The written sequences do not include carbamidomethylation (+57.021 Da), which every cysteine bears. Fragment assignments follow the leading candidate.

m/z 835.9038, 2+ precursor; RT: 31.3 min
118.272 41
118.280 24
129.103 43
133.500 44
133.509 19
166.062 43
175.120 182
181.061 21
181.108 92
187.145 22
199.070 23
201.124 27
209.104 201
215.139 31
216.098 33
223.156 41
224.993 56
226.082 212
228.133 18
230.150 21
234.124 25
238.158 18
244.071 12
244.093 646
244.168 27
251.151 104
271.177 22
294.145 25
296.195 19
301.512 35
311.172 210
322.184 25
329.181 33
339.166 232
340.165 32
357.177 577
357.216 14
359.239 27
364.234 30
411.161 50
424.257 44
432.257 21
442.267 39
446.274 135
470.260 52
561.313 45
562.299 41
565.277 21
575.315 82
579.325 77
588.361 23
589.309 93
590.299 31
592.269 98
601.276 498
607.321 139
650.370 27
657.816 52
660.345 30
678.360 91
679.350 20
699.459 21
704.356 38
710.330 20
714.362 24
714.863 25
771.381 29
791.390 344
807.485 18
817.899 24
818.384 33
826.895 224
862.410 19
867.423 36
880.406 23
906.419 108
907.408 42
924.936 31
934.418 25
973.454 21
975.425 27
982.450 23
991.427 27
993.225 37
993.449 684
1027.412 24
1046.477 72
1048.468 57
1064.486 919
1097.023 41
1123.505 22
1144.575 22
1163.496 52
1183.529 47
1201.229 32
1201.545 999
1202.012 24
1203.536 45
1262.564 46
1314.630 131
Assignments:
175.120: y1+
359.239: y3+
446.274: y4+
575.315: y5+
704.356: y6+
791.390: y7+
906.419: y8+
993.449: y9+
1064.486: y10+
1201.545: y11+
601.276: y11++
1314.630: y12+
657.816: y12++
714.362: y13++
771.381: y14++
244.093: b2+
357.177: b3+
470.260: b4+
607.321: b5+
678.360: b6+
880.406: b8+
271.177: y2-NH3+
1046.477: y10-H2O+
1183.529: y11-H2O+
592.269: y11-H2O++
226.082: b2-H2O+
339.166: b3-H2O+
589.309: b5-H2O+
590.299: b5-NH3+
660.345: b6-H2O+
862.410: b8-H2O+
216.098: a2+
329.181: a3+
442.267: a4+
579.325: a5+
826.895: precursor-H2O++
181.108: internal HA-CO
209.104: internal HA
223.156: internal IH-CO
228.133: internal NL
251.151: internal IH
364.234: internal LIH
411.161: internal HASD
714.863: y13++ M+1
Interpretation: ENLIHASDSEESAIR
Assignment confidence: high, 99%
Modifications: none; Elemental formula: C68H111N21O28; Intensity explained: 80%; Bonds covered: 13 of 14; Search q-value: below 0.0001; Protein: Nucleoside diphosphate kinase (ndk, A0ABY6I815); Stretches of unproven order: A13-I14
Likely also present: RVTITKDDTTIVDGGGNSEDVTGR/3 at m/z 836.09, with y4+ 432.257, y9+ 934.418, y11+ 1048.468, y12+ 1163.496, y13+ 1262.564

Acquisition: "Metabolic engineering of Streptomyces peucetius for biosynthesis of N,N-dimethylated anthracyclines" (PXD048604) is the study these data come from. The sample was taken from Streptomyces peucetius subsp. caesius. The digestion used trypsin. MS instrument: Q Exactive HF | fragmentation: HCD.